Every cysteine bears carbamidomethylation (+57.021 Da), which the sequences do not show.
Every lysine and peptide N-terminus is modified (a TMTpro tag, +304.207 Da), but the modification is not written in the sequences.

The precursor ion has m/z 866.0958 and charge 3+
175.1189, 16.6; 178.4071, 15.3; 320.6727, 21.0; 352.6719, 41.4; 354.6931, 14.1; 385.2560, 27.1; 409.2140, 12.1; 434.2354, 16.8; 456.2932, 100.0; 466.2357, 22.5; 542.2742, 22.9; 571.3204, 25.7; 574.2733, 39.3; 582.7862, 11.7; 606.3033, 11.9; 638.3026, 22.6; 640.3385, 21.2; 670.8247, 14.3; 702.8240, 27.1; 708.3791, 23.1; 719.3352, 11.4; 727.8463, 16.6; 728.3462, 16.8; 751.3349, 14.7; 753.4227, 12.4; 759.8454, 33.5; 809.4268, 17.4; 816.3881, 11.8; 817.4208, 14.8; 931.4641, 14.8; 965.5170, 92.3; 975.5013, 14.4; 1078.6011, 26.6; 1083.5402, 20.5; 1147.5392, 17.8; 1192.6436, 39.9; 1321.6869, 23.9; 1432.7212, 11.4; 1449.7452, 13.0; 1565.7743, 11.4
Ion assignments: 175.12: y1 +R; 385.26: y3 +PI; 456.29: y4 +A; 571.32: y5 +D; 708.38: y6 +H; 354.69: y6²⁺; 809.43: y7 +T; 965.52: y9 +VG; 1078.60: y10 +L; 1192.64: y11 +N; 1321.69: y12 +E; 1449.75: y13 +Q; 352.67: b3²⁺ +M[Oxidation]HD; 817.42: b4 +L; 409.21: b4²⁺; 931.46: b5 +N; 466.24: b5²⁺; 1147.54: b7 +TD; 574.27: b7²⁺; 638.30: b8²⁺ +Q; 702.82: b9²⁺ +E; 759.85: b10²⁺ +N; 816.39: b11²⁺ +L; 1432.72: y13-NH3; 640.34: b3-CH4SO; 753.42: b4-CH4SO; 1083.54: b7-CH4SO; 751.33: b10-NH3²⁺
First choice: M[Oxidation]HDLNTDQENLVGTHDAPIR, probability 0.99
Elemental formula: C102[13C]7H175N31[15N]2O38S | Precursor mass error: -0.6 ppm | Share of listed intensity explained: 80% | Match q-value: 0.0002 | Protein: Mitotic checkpoint protein BUB3 (BUB3, O43684) | Residues: 81-100 | Observed mass: 2595.266 Da

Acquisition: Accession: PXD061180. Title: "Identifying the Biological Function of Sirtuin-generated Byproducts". The specimen is from Homo sapiens. The enzyme used for digestion was trypsin. Which instrument and fragmentation? Orbitrap Fusion Lumos and HCD.